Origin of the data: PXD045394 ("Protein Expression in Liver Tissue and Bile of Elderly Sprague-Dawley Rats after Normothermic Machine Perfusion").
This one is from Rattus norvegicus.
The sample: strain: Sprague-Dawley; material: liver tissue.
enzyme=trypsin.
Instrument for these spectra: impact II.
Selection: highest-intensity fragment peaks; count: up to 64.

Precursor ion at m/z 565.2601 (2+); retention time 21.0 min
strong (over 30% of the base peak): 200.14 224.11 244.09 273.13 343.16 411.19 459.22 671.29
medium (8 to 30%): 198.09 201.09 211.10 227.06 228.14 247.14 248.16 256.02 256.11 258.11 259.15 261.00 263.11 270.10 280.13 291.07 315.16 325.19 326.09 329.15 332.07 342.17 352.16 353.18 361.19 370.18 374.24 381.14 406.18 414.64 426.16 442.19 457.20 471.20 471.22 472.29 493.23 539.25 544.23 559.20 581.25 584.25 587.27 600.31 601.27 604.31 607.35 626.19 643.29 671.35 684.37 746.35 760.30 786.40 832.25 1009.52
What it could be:
#1 DQVQEAPSGQA (confidence 90%)
Modified residues: none | Chemical formula: C45H72N14O20 | Calculated mass: 1128.5047 Da | Error: +0.8 ppm | Bond coverage: 4 of 10 | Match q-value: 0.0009 | Neutral mass: 1128.506 Da
Peak labels:
  201.09 y2-NH3
  227.06 b2-NH3
  244.09 b2
  258.11 y3-NH3
  315.16 a3
  343.16 b3
  442.19 y5-NH3
  459.22 y5
  471.22 b4
  671.29 b6